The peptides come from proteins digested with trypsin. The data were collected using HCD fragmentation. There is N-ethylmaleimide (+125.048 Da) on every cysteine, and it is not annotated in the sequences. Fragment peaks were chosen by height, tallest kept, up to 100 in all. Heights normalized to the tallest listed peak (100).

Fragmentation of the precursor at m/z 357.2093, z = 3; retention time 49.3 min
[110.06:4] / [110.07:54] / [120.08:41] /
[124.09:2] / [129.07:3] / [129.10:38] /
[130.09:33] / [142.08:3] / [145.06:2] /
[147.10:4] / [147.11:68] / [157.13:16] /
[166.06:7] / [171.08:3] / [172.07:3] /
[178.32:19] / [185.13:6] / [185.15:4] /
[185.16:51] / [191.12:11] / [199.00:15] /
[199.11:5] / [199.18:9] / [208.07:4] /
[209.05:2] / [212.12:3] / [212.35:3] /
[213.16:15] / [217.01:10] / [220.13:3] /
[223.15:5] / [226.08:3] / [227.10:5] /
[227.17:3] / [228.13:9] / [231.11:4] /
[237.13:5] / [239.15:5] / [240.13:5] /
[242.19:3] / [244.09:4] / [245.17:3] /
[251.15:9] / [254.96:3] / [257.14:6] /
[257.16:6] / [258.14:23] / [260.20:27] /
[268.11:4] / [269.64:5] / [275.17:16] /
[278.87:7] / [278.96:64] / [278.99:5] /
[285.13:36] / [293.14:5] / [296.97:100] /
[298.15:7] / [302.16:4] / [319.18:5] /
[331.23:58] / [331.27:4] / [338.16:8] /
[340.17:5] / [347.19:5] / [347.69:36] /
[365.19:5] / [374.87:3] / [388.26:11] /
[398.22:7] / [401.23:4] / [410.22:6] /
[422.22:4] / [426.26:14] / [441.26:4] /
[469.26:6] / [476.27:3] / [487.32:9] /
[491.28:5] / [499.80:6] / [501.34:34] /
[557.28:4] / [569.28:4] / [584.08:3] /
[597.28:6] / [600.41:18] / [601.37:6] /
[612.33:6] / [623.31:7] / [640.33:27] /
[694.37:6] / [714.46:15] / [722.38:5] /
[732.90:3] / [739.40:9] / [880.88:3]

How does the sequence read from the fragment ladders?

The precursor is at m/z 357.2093, its charge is 3+, and its neutral mass is 1068.606 Da.

y series | from C-terminus | start H2O + H+ (19.018):
y1 147.11: +128.09 = K
y2 260.20: +113.09 = L/I
y3 331.23: +71.03 = A
y? 487.32: +156.09 = possibly R, or G + V
y? 601.37: +114.05 = N
y? 714.46: +113.09 = L/I
How far from the last y ion to MH+? 355.15 = a stretch of undetermined residues

b fragments, read from the N-terminus, starting with one proton (1.007):
b? 469.26: +468.25 = a stretch of undetermined residues
b? 640.33: +171.07 = possibly G + N
b? 739.40: +99.07 = V
Step from the last b ion to MH+ less water: 312.20 = a gap consistent with R + R

b 640.33 plus y 487.32 differs from the neutral mass plus two protons by 57.03 = G

These singly charged ions give only part of the sequence: [gap 355.15]LNGVALK. L = Leu or Ile.

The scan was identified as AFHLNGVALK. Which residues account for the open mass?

355.15 Da is AFH, whose residues add up to 355.164.
Whole peptide: calculated 1068.608 Da, measured 1068.606.

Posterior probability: 0.99
Assignments:
147.11 → y1
260.20 → y2
331.23 → y3
487.32 → y5
601.37 → y6
714.46 → y7
426.26 → y8(2+)
499.80 → y9(2+)
469.26 → b4
640.33 → b6
739.40 → b7
129.10 → y1-18
130.09 → y1-17
242.19 → y2-18
491.28 → y9-17(2+)
338.16 → b3-18
722.38 → b7-17
191.12 → a2
441.26 → a4
612.33 → a6
228.13 → int GVA
398.22 → int FHL
422.22 → int HLNG
110.07 → immonium H
120.08 → immonium F